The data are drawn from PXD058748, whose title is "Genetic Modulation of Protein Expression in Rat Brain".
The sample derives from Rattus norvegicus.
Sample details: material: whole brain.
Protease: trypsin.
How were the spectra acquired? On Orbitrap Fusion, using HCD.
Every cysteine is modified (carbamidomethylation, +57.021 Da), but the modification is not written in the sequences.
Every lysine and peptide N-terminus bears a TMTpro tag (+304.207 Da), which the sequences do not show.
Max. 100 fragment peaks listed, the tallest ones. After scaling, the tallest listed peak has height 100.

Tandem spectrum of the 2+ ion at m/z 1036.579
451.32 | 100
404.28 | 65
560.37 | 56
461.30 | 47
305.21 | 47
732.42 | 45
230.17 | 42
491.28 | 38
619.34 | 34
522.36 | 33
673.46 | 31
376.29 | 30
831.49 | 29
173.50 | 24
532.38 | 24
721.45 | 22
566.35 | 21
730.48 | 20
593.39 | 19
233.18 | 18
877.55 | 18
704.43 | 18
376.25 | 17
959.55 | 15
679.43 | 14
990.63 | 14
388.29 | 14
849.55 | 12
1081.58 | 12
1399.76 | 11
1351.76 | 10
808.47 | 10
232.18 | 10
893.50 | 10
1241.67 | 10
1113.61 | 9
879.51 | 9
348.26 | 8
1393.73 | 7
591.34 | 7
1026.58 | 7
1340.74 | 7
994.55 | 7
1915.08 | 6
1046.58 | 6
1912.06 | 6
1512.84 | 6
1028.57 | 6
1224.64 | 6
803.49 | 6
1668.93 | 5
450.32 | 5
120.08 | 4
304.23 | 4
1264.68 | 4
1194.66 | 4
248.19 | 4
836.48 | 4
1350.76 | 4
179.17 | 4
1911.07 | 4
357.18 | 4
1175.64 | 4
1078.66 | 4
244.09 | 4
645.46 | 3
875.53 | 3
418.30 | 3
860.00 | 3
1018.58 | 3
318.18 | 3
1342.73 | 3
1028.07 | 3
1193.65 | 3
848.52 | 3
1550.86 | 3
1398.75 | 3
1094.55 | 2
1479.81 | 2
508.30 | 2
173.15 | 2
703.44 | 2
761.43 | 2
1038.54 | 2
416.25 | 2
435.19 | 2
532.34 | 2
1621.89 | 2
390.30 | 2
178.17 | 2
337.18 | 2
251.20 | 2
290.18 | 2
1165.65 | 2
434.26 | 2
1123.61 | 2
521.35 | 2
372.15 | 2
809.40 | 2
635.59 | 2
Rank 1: ADQLVQSFAELDK
How sure: confident
PTMs: only the fixed ones; Intensity explained: 43%; Neutral mass: 2071.143 Da; Order not fixed by the main ion series: none
Peak assignments: 120.08: immonium F, 305.21: intact tag, 348.26: a1, 357.18: internal DQL, 376.25: b1, 435.19: internal SFAE, 451.32: y1, 491.28: b2, 566.35: y2, 591.34: a3, 619.34: b3, 679.43: y3, 704.43: a4, 732.42: b4, 803.49: a5, 808.47: y4, 831.49: b5, 879.51: y5, 959.55: b6, 1018.58: a7, 1026.58: y6, 1028.07: p-NH3²⁺, 1028.57: b7-H2O, 1046.58: b7, 1113.61: y7, 1165.65: a8, 1175.64: b8-H2O, 1193.65: b8, 1224.64: y8-NH3, 1241.67: y8, 1264.68: b9, 1340.74: y9, 1393.73: b10